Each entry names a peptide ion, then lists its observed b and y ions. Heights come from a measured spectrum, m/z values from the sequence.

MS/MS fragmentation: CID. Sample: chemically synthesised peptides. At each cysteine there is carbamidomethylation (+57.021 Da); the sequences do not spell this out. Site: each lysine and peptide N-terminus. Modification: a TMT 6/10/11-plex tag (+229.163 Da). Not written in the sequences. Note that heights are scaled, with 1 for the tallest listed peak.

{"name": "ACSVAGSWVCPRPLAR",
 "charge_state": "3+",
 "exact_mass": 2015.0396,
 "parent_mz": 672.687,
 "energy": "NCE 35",
 "mzs": [921.471, 858.427, 649.843, 862.429, 647.338, 456.293, 778.412, 885.953, 548.270, 718.376, 685.362, 734.896, 301.207, 775.397, 780.884, 621.332, 829.411, 1048.508, 359.240, 435.242, 461.238, 355.227, 968.546, 484.777, 577.816, 709.447, 1147.577, 612.394, 869.477, 1154.625, 1307.607, 246.156],
 "intensities": [1.000, 0.475, 0.350, 0.337, 0.250, 0.225, 0.213, 0.213, 0.175, 0.175, 0.162, 0.162, 0.150, 0.150, 0.150, 0.112, 0.112, 0.112, 0.100, 0.100, 0.100, 0.088, 0.088, 0.075, 0.075, 0.075, 0.075, 0.062, 0.050, 0.025, 0.025, 0.012],
 "ion": ["b15++", "y15++", "y11++", "b7", "b4", "y4", "y14++", "b14++", "b3", "b5", "y12++", "y13++", "b1", "b6", "b12++", "y10++", "b13++", "b8", "y3", "y7++", "b2", "y6++", "y8", "y8++", "y9++", "y6", "b9", "y5", "y7", "y9", "b10", "y2"]}

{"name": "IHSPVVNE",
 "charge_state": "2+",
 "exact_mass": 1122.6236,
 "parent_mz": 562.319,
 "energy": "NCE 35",
 "mzs": [488.793, 862.535, 431.771, 382.237, 763.466, 480.313, 262.103, 567.345, 361.172, 644.325, 343.254, 332.703, 781.384],
 "intensities": [1.000, 0.500, 0.490, 0.470, 0.340, 0.240, 0.200, 0.130, 0.100, 0.060, 0.040, 0.030, 0.010],
 "ion": ["b7++", "b6", "b6++", "b5++", "b5", "b2", "y2", "b3", "y3", "y6", "b1", "b4++", "y7"]}

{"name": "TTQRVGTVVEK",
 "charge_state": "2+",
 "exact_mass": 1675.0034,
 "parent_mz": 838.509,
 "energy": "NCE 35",
 "mzs": [1300.742, 376.276, 815.494, 650.875, 960.593, 505.318, 604.387, 861.524, 716.425, 1171.700, 1072.631, 673.404, 804.503, 331.218, 703.455, 558.851, 586.353, 622.880, 487.285, 536.819, 1345.800, 560.324, 1116.694, 432.266, 973.563, 872.515, 1244.752],
 "intensities": [1.000, 0.854, 0.625, 0.583, 0.458, 0.417, 0.417, 0.417, 0.312, 0.312, 0.188, 0.146, 0.146, 0.125, 0.125, 0.104, 0.104, 0.104, 0.083, 0.083, 0.083, 0.062, 0.062, 0.042, 0.042, 0.021, 0.021],
 "ion": ["b10", "y1", "b5", "b10++", "y7", "y2", "y3", "y6", "b4", "b9", "b8", "y10++", "y5", "b1", "y4", "y8++", "b9++", "y9++", "b7++", "b8++", "y10", "b3", "y8", "b2", "b7", "b6", "y9"]}

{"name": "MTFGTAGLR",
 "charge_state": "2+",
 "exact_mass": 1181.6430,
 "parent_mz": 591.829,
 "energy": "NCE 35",
 "mzs": [822.447, 895.455, 1008.539, 361.211, 721.399, 838.433, 574.331, 767.396, 462.258, 666.348, 609.327, 175.119, 416.262, 517.309, 288.203, 345.224, 411.727],
 "intensities": [1.000, 0.940, 0.520, 0.490, 0.470, 0.460, 0.450, 0.420, 0.270, 0.190, 0.160, 0.140, 0.090, 0.090, 0.040, 0.040, 0.020],
 "ion": ["y8", "b7", "b8", "b1", "y7", "b6", "y6", "b5", "b2", "b4", "b3", "y1", "y4", "y5", "y2", "y3", "y8++"]}

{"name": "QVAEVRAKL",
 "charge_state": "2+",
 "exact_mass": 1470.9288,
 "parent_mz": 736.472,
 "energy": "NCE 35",
 "mzs": [657.377, 815.566, 716.498, 358.229, 457.297, 358.753, 560.397, 528.334, 1114.715, 1015.646, 408.287, 912.546, 489.360, 756.445, 944.609, 508.327, 983.584, 557.861],
 "intensities": [1.000, 0.650, 0.500, 0.490, 0.290, 0.190, 0.180, 0.170, 0.170, 0.150, 0.100, 0.100, 0.090, 0.060, 0.060, 0.040, 0.030, 0.010],
 "ion": ["b4", "y5", "y4", "b1", "b2", "y4++", "y3", "b3", "y8", "y7", "y5++", "b6", "y2", "b5", "y6", "y7++", "b7", "y8++"]}

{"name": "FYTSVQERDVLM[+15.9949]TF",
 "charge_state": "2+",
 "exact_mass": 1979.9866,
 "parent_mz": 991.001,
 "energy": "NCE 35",
 "mzs": [784.420, 678.343, 857.937, 908.461, 955.509, 728.382, 377.239, 827.450, 641.350, 897.450, 1084.551, 540.302, 577.779, 620.830, 802.885, 1154.551, 1340.651, 1355.679, 1454.748, 1567.832, 1604.762, 670.829, 721.353, 741.349, 1026.492, 1240.652, 1441.699, 513.750, 527.253, 627.313, 1253.620],
 "intensities": [1.000, 0.955, 0.955, 0.682, 0.545, 0.409, 0.364, 0.273, 0.227, 0.227, 0.227, 0.182, 0.182, 0.182, 0.136, 0.136, 0.136, 0.136, 0.136, 0.136, 0.136, 0.091, 0.091, 0.091, 0.091, 0.091, 0.091, 0.045, 0.045, 0.045, 0.045],
 "ion": ["b11++", "b9++", "b12++", "b13++", "b6", "b4", "b1", "b5", "b3", "y7", "b7", "b2", "y9++", "b8++", "y13++", "y9", "y11", "b9", "b10", "b11", "y13", "y11++", "y12++", "y6", "y8", "b8", "y12", "y8++", "y4", "y10++", "y10"]}

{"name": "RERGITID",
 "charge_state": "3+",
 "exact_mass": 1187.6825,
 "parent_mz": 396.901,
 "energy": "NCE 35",
 "mzs": [528.330, 337.695, 471.788, 515.314, 134.045, 421.264, 336.211, 364.722, 247.129, 386.271, 258.161, 193.639, 518.282, 674.383],
 "intensities": [1.000, 0.886, 0.682, 0.386, 0.250, 0.159, 0.114, 0.114, 0.091, 0.091, 0.068, 0.045, 0.045, 0.045],
 "ion": ["b7++", "y6++", "b6++", "b2", "y1", "b5++", "b3++", "b4++", "y2", "b1", "b2++", "b1++", "y5", "y6"]}

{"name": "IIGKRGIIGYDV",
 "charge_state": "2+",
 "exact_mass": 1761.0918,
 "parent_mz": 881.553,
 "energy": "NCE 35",
 "mzs": [823.014, 655.458, 598.916, 683.969, 765.500, 343.254, 1306.768, 1419.852, 542.374, 456.338, 710.430, 1026.719, 1196.824],
 "intensities": [1.000, 0.130, 0.110, 0.080, 0.080, 0.040, 0.040, 0.040, 0.030, 0.020, 0.020, 0.010, 0.010],
 "ion": ["b11++", "b8++", "b7++", "b9++", "b10++", "b1", "y10", "y11", "b6++", "b2", "y11++", "b5", "b7"]}

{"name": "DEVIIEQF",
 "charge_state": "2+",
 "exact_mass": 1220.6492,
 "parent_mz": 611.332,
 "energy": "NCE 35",
 "mzs": [799.476, 686.392, 928.519, 536.271, 423.187, 294.145, 573.308, 649.356, 1056.578, 474.240],
 "intensities": [1.000, 0.640, 0.430, 0.200, 0.180, 0.140, 0.120, 0.060, 0.060, 0.020],
 "ion": ["b5", "b4", "b6", "y4", "y3", "y2", "b3", "y5", "b7", "b2"]}

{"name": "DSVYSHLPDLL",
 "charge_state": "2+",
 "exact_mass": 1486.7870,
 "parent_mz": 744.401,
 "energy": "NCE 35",
 "mzs": [678.854, 1031.536, 622.311, 457.266, 918.452, 516.272, 459.730, 570.350, 345.197, 694.361, 707.409, 572.306, 781.393, 1143.604, 245.186, 531.298, 794.441, 528.790, 360.213, 564.798, 957.504],
 "intensities": [1.000, 0.710, 0.660, 0.320, 0.220, 0.190, 0.120, 0.110, 0.100, 0.090, 0.060, 0.050, 0.050, 0.050, 0.040, 0.030, 0.030, 0.020, 0.010, 0.010, 0.010],
 "ion": ["b10++", "b7", "b9++", "y4", "b6", "b7++", "b6++", "y5", "b1", "b4", "y6", "y10++", "b5", "y10", "y2", "b3", "y7", "y9++", "y3", "b8++", "y8"]}

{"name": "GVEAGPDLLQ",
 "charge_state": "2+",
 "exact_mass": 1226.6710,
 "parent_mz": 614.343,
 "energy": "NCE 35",
 "mzs": [1081.609, 968.525, 586.340, 260.160, 855.441, 643.361, 515.303, 713.383, 642.346, 585.324, 386.260, 842.425, 373.245, 740.414],
 "intensities": [1.000, 0.690, 0.258, 0.227, 0.206, 0.165, 0.144, 0.134, 0.113, 0.072, 0.062, 0.062, 0.021, 0.010],
 "ion": ["b9", "b8", "b4", "y2", "b7", "b5", "b3", "y7", "y6", "y5", "b2", "y8", "y3", "b6"]}

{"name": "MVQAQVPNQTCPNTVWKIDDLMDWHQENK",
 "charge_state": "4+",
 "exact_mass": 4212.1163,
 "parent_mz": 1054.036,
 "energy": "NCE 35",
 "mzs": [886.502, 1364.202, 787.433, 747.420, 1572.290, 1665.330, 1664.318, 1158.596, 1198.928, 1444.217, 884.479, 1070.558, 1392.714, 535.783, 619.361, 909.804, 1335.201, 588.338, 659.375, 1494.741, 1241.942, 715.358, 772.872, 1142.904, 1486.734, 490.319, 1209.269, 1185.585, 1258.654, 1316.625, 996.830, 1156.242, 1326.704, 1429.710, 376.276, 442.743, 460.279, 1065.556, 1097.598, 1208.130, 1225.656, 1315.676, 1544.736, 361.211, 830.385, 963.147, 1077.530, 1221.145, 1277.687, 1514.777, 1659.763, 593.296, 805.756, 839.438, 877.453, 983.555, 1279.957, 1284.978, 1449.256, 1615.792, 477.241, 1039.516, 1251.955, 1558.770, 1733.859, 1772.848],
 "intensities": [1.000, 0.658, 0.553, 0.263, 0.250, 0.250, 0.237, 0.211, 0.211, 0.197, 0.158, 0.158, 0.158, 0.145, 0.145, 0.145, 0.145, 0.132, 0.132, 0.132, 0.118, 0.105, 0.105, 0.105, 0.105, 0.092, 0.092, 0.079, 0.079, 0.079, 0.066, 0.066, 0.066, 0.066, 0.053, 0.053, 0.053, 0.053, 0.053, 0.053, 0.053, 0.053, 0.053, 0.039, 0.039, 0.039, 0.039, 0.039, 0.039, 0.039, 0.039, 0.026, 0.026, 0.026, 0.026, 0.026, 0.026, 0.026, 0.026, 0.026, 0.013, 0.013, 0.013, 0.013, 0.013, 0.013],
 "ion": ["b6", "y18++", "b5", "y4", "b23++", "b24++", "y23++", "y14++", "b26+++", "y19++", "y5", "y6", "b20++", "y6++", "y3", "y18+++", "b19++", "b3", "b4", "y20++", "b27+++", "y9++", "y10++", "y24+++", "b11", "y2", "y26+++", "y7", "y16++", "y8", "y20+++", "b25+++", "b10", "y9", "y1", "y5++", "b2", "y13++", "b8", "y15++", "b9", "y17++", "y10", "b1", "y11++", "y19+++", "y22+++", "b17++", "b18++", "b22++", "y11", "y7++", "y15+++", "y16+++", "y17+++", "b7", "b28+++", "y28+++", "b21++", "y22++", "y9+++", "y21+++", "y27+++", "y21++", "b25++", "y12"]}

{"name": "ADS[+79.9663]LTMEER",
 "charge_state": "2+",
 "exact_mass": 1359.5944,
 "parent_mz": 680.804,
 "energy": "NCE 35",
 "mzs": [416.234, 304.162, 778.376, 583.233, 665.292, 1057.447, 945.375, 564.245, 433.204, 1186.490, 301.207, 928.405, 473.191, 797.364, 1060.402, 530.704, 389.692, 696.317],
 "intensities": [1.000, 0.940, 0.910, 0.620, 0.470, 0.460, 0.390, 0.370, 0.260, 0.210, 0.160, 0.100, 0.070, 0.050, 0.050, 0.040, 0.020, 0.020],
 "ion": ["b2", "y2", "y6", "b3", "y5", "b7", "y7", "y4", "y3", "b8", "b1", "b6", "y7++", "b5", "y8", "y8++", "y6++", "b4"]}

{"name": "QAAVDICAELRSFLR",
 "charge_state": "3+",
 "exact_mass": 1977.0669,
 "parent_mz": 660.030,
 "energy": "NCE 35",
 "mzs": [632.845, 714.398, 902.485, 396.248, 810.930, 845.943, 500.303, 775.411, 358.229, 522.303, 599.371, 827.482, 429.266, 728.893, 772.409, 1187.593, 576.303, 690.359, 739.893, 435.271, 496.288, 791.489, 987.513],
 "intensities": [1.000, 0.500, 0.260, 0.160, 0.160, 0.150, 0.080, 0.070, 0.060, 0.060, 0.060, 0.060, 0.040, 0.040, 0.040, 0.040, 0.020, 0.020, 0.020, 0.010, 0.010, 0.010, 0.010],
 "ion": ["y10++", "b5", "b14++", "y6++", "y14++", "b13++", "b3", "y13++", "b1", "y4", "b4", "b6", "b2", "b11++", "b12++", "b9", "y9++", "y11++", "y12++", "y3", "y8++", "y6", "b7"]}